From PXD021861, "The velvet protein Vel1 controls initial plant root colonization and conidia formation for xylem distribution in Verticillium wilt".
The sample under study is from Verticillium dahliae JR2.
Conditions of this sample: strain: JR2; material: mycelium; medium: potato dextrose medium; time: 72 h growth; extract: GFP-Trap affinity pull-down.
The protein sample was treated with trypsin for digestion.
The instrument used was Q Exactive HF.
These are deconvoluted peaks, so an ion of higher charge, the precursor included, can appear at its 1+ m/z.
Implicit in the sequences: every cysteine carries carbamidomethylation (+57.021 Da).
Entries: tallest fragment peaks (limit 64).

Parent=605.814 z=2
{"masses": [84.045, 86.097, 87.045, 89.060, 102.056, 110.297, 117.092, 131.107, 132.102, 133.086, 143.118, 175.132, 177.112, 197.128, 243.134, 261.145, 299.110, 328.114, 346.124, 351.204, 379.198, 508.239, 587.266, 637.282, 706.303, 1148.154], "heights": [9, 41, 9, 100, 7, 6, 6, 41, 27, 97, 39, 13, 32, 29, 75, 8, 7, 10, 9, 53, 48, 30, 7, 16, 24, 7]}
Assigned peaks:
132.102 → y1
261.145 → y2
379.198 → b4
508.239 → b5
637.282 → b6
243.134 → y2-H2O
706.303 → b7-H2O
84.045 → a1
351.204 → a4
328.114 → int. EES-H2O
346.124 → int. EES
86.097 → immonium L/I
102.056 → immonium E
Top hit: [Gln->pyro-Glu]-QPAVEESLIEL (very high)
Chemical formula: C54H87N11O20
Bonds covered: 5 of 10
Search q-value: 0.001
Precursor neutral mass: 1209.613 Da